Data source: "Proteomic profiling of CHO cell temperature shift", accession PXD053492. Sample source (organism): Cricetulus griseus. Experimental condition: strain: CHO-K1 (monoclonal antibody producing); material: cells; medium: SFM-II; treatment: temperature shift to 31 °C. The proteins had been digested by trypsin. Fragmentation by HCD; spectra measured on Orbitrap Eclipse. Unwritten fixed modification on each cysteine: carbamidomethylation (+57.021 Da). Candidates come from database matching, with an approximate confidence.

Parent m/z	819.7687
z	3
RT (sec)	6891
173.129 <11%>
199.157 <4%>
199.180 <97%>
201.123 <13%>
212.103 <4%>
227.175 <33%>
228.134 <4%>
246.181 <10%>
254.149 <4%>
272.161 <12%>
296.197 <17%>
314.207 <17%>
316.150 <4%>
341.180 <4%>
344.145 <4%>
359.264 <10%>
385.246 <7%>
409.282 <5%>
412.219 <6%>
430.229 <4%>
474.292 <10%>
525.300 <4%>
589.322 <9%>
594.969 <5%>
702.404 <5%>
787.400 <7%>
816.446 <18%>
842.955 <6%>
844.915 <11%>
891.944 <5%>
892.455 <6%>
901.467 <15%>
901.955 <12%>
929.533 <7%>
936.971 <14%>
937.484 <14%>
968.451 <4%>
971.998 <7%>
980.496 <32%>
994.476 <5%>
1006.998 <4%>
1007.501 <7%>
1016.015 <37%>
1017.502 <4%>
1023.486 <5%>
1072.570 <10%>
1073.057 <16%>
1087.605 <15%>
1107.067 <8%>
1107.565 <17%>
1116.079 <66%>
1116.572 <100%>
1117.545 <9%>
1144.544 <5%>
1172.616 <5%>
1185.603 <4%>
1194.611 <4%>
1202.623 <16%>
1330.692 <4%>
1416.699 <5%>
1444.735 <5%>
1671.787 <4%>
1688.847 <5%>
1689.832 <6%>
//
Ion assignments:
246.181 → y2
359.264 → y3
474.292 → y4
589.322 → y5
702.404 → y6
816.446 → y7
929.533 → y8
1087.605 → y10
1202.623 → y11
1444.735 → y13
787.400 → y14^2
1688.847 → y15
844.915 → y15^2
901.467 → y16^2
936.971 → y17^2
980.496 → y18^2
1016.015 → y19^2
1072.570 → y20^2
1116.079 → y21^2
1172.616 → y22^2
227.175 → b2
314.207 → b3
1185.603 → y11-17
1671.787 → y15-17
892.455 → y16-18^2
971.998 → y18-17^2
1006.998 → y19-18^2
1007.501 → y19-17^2
1107.067 → y21-18^2
1107.565 → y21-17^2
296.197 → b3-18
409.282 → b4-18
199.180 → a2
173.129 → int(IS-28)
201.123 → int(IS)
228.134 → int(IN)
254.149 → int(SLA-18)
272.161 → int(SLA)
344.145 → int(IDD)
385.246 → int(ISLA)
1116.572 → y21^2 isotope
What it could be:
  LISLASALDENKDGTINIDDLVK: 99%
Modified residues: none
Formula: C106H181N27O39
Theoretical neutral mass: 2456.3010 Da
Error: -6.8 ppm
Intensity explained: 83%
Bond coverage: 19 of 22
Observed mass: 2456.284 Da
Residues the ladder does not order: N11-K12, G14-T15, V22-K23